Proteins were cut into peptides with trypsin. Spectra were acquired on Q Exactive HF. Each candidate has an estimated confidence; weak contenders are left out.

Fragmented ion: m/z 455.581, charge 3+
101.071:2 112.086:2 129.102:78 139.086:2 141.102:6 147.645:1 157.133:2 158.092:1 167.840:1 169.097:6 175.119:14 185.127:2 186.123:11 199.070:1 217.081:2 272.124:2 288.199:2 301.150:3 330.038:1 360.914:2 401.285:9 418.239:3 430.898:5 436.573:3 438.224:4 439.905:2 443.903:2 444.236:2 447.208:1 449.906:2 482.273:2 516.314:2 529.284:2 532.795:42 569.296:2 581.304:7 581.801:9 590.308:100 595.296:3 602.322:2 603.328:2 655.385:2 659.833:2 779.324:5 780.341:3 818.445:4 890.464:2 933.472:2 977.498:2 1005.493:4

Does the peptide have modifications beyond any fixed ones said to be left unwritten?
No modification to report.

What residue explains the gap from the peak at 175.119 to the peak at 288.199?
The observed gap, 113.080, agrees with the residue mass of leucine or isoleucine (L/I), 113.084.

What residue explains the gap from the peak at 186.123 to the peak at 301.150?
With a residue mass of 115.027, aspartate (D) matches the gap of 115.027.

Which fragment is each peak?
- y1 +R, 175.119
- y2 +L, 288.199
- y3 +L, 401.285
- y4 +D, 516.314
- y6++ +YR, 418.239
- y7++ +Q, 482.273
- y8++ +T, 532.795
- y9++ +D, 590.308
- y10+++ +K, 436.573
- b2 +GK, 186.123
- b3 +D, 301.150
- y1-NH3, 158.092
- y5-NH3, 655.385
- y6-NH3, 818.445
- y9-H2O++, 581.304
- y9-NH3++, 581.801
- b2-NH3, 169.097
- precursor-NH3+++, 449.906
- int(DT-H2O), 199.070
- int(DT), 217.081
- immonium Q, 101.071
- immonium R-NH3, 112.086

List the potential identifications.
GKDTQYRDLLR
ID confidence: almost certain, 99%